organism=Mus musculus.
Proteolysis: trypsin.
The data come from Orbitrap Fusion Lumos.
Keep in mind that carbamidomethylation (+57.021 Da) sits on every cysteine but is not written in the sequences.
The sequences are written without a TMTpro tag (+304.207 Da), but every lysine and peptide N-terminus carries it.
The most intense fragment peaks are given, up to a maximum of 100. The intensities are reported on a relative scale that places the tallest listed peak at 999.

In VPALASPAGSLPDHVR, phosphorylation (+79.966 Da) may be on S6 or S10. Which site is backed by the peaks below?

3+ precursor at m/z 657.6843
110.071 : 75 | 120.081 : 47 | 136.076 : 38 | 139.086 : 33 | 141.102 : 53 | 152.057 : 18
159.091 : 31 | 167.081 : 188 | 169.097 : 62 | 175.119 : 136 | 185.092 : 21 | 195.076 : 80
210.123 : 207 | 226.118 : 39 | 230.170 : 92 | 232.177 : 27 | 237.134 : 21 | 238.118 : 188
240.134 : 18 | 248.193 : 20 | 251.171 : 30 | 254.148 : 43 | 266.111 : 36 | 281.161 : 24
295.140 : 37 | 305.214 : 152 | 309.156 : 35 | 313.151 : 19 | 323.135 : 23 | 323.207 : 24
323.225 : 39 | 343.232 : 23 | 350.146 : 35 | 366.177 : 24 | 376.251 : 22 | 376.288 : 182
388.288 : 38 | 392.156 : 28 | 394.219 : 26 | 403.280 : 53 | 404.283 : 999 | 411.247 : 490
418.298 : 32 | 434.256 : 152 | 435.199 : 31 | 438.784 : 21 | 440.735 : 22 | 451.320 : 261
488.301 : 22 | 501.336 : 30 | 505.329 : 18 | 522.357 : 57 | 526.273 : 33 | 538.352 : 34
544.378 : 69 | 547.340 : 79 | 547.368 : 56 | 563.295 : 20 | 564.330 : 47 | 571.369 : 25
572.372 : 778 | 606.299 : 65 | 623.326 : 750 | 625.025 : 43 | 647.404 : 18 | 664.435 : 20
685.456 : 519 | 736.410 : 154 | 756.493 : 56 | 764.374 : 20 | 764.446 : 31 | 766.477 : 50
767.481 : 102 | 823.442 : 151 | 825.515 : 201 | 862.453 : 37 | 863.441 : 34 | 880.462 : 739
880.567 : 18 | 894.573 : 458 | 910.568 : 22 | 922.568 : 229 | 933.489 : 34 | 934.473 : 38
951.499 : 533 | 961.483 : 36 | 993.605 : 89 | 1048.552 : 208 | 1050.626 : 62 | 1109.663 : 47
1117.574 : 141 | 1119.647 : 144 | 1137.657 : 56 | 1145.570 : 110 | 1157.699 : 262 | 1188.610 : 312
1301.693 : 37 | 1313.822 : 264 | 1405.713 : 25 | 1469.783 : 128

Modified at S6: VPALAS(+79.97)PAGSLPDHVR. It is S6, and not S10, that fits y8 at 880.462, y9 at 951.499 and y10 at 1048.552.

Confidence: very strong, 99%
Ions assigned:
  110.071 immonium H
  141.102 int. PA-CO
  169.097 int. PA
  175.119 y1
  226.118 int. PAG
  237.134 int. HV
  305.214 tag ion
  313.151 int. PAGS
  350.146 int. PDH
  376.288 a1
  394.219 y3-NH3
  404.283 b1
  411.247 y3
  440.735 y8^2
  501.336 b2
  526.273 y4
  544.378 a3
  572.372 b3
  606.299 y5-NH3
  623.326 y5
  625.025 p-H3PO4^3
  685.456 b4
  736.410 y6
  756.493 b5
  823.442 y7
  825.515 b6-H3PO4
  862.453 y8-H2O
  863.441 y8-NH3
  880.462 y8
  922.568 b7-H3PO4
  933.489 y9-H2O
  934.473 y9-NH3
  951.499 y9
  993.605 b8-H3PO4
  1048.552 y10
  1050.626 b9-H3PO4
  1117.574 y11-H3PO4
  1137.657 b10-H3PO4
  1188.610 y12-H3PO4
  1301.693 y13-H3PO4
  1469.783 y15-H3PO4